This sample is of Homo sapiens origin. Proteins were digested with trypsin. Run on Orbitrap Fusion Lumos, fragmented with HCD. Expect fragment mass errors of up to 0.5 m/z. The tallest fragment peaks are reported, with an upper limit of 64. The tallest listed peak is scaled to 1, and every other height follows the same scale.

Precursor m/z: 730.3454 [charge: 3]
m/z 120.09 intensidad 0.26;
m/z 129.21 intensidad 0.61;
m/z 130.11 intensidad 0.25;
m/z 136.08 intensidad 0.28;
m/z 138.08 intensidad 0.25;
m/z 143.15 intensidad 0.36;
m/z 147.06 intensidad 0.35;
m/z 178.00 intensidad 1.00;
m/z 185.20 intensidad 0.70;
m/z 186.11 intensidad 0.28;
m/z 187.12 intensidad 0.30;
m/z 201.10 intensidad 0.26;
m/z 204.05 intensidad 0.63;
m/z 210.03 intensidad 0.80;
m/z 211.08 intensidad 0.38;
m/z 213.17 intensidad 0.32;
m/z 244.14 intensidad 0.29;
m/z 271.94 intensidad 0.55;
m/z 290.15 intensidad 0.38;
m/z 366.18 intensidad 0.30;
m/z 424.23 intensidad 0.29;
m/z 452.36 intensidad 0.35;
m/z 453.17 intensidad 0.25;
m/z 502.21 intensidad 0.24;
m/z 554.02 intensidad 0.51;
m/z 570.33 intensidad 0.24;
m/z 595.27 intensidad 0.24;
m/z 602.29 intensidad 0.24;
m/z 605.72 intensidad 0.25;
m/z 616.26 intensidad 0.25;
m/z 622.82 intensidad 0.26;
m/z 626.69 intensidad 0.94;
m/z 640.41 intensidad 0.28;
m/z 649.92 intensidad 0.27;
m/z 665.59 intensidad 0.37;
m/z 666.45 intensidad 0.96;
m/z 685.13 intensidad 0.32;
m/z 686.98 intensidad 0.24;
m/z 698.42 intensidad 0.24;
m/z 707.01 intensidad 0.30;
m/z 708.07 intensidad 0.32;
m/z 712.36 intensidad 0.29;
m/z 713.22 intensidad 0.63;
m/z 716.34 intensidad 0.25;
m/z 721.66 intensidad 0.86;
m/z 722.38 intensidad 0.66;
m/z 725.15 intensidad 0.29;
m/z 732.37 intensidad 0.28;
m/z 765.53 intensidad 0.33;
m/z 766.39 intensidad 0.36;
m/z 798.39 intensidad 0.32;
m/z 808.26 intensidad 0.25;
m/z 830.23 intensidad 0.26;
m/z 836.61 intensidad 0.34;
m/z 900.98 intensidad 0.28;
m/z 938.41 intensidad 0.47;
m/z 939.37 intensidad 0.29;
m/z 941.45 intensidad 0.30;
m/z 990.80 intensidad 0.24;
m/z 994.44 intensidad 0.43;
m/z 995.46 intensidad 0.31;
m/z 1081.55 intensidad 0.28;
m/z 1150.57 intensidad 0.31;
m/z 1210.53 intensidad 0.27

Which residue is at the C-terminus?
Lysine, written K.

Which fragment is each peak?
147.06: y1 +K, 570.33: y5, 685.13: y6 +D, 798.39: y7 +I, 994.44: y9 +PV, 1081.55: y10 +S, 1210.53: y11 +E, 605.72: y11²⁺, 808.26: y15²⁺, 836.61: y16²⁺ +G, 900.98: y17²⁺ +E, 686.98: y20³⁺ +SAV, 290.15: b3 +MSA, 640.41: y12-H2O²⁺, 941.45: y18-H2O²⁺, 201.10: b2-H2O, 995.46: y9 M+1

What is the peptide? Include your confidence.
MSAVEGICTSESPVIDHQGTK, probability 0.98